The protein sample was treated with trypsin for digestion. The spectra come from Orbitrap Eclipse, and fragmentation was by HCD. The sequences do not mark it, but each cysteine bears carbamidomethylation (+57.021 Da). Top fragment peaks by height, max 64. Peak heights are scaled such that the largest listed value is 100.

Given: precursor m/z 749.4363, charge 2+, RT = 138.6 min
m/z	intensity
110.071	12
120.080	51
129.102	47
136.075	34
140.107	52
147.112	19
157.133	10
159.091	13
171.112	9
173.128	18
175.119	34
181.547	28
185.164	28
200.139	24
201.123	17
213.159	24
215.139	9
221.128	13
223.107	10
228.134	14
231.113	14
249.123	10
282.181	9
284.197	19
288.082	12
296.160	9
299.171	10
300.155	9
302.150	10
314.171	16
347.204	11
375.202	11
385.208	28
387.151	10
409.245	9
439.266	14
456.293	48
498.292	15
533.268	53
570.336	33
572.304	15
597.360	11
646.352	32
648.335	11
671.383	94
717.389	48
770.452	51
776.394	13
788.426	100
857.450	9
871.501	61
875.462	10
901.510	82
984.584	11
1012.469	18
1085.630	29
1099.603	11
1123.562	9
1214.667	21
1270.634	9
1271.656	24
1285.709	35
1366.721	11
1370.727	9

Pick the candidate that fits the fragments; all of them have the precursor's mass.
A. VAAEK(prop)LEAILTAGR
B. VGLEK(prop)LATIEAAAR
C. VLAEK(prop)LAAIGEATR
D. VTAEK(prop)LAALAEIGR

Choose C, VLAEK(prop)LAAIGEATR. Number of matched b and y ions: 2 for A, 2 for B, 13 for C and 2 for D.

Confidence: good, 90%
Marked peaks: [(175.119, "y(1)"), (185.164, "a(2)"), (213.159, "b(2)"), (284.197, "b(3)"), (296.160, "internal LAE-H2O"), (300.155, "internal IGE"), (314.171, "internal LAE"), (347.204, "y(3)"), (385.208, "internal AEK(prop)"), (498.292, "internal LAEK(prop)"), (533.268, "y(5)"), (597.360, "b(5)"), (646.352, "y(6)"), (717.389, "y(7)"), (788.426, "y(8)"), (901.510, "y(9)"), (1085.630, "y(10)"), (1214.667, "y(11)"), (1285.709, "y(12)")]